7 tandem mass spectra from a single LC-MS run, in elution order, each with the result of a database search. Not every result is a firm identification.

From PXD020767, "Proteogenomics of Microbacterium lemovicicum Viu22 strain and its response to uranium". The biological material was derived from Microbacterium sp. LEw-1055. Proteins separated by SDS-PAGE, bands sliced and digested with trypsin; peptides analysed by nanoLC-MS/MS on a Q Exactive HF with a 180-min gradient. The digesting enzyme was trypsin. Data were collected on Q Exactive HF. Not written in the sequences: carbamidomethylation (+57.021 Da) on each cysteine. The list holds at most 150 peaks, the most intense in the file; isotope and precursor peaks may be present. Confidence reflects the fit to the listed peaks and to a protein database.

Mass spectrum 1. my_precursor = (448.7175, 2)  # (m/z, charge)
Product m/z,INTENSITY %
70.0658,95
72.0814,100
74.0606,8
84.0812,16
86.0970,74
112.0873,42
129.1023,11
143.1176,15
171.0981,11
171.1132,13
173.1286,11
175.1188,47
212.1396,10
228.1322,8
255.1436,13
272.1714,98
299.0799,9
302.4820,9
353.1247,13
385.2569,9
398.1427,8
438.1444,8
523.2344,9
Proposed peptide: unidentified

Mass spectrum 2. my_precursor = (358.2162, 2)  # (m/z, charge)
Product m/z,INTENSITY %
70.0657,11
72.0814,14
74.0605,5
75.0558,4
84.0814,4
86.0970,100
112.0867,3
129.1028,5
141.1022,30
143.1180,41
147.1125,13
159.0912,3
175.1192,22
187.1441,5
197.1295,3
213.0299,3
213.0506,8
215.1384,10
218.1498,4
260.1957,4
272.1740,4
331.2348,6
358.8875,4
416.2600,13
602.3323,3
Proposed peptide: none found

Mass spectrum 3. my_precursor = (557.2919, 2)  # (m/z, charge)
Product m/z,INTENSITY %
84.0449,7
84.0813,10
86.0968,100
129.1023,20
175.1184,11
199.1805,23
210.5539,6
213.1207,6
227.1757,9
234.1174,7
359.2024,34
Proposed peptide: KLSSHDRDR (possible, 55%)
Fragment matches:
175.1184 → y1
84.0813 → immonium K-17
86.0968 → immonium L/I

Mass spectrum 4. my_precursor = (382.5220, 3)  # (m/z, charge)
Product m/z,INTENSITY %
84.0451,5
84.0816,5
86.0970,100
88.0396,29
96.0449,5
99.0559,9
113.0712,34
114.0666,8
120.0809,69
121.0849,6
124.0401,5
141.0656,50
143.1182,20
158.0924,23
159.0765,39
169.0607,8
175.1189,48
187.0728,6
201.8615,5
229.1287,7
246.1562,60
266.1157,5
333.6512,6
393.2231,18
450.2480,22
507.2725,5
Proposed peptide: unassigned

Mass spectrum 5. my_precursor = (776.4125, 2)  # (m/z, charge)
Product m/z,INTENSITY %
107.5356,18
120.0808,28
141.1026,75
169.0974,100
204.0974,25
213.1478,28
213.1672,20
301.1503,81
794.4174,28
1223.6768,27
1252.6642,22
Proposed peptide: YRFVIDTATLAPAN (possible, 60%)
Fragment matches:
204.0974 → y2
301.1503 → y3
794.4174 → b6
120.0808 → immonium F

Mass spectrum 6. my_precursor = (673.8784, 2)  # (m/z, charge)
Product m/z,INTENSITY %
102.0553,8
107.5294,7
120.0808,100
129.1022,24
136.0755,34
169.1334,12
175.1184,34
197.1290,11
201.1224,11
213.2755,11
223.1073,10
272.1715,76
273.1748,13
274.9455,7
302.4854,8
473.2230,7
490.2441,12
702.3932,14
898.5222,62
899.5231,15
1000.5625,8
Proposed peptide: ISFTPVIVPMSR (likely, 80%)
Fragment matches:
175.1184 → y1
490.2441 → y4
702.3932 → y6
898.5222 → y8
201.1224 → b2
473.2230 → y4-17
169.1334 → internal PV-28
197.1290 → internal PV
120.0808 → immonium F
899.5231 → y8 13C

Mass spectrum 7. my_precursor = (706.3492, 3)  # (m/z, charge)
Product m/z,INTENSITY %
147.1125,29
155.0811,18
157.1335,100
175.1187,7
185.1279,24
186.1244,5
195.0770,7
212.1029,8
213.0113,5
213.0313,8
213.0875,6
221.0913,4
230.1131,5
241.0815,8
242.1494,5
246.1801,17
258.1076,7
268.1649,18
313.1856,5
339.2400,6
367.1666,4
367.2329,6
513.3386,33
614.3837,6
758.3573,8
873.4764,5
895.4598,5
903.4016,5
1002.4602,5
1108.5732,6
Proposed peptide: no peptide assigned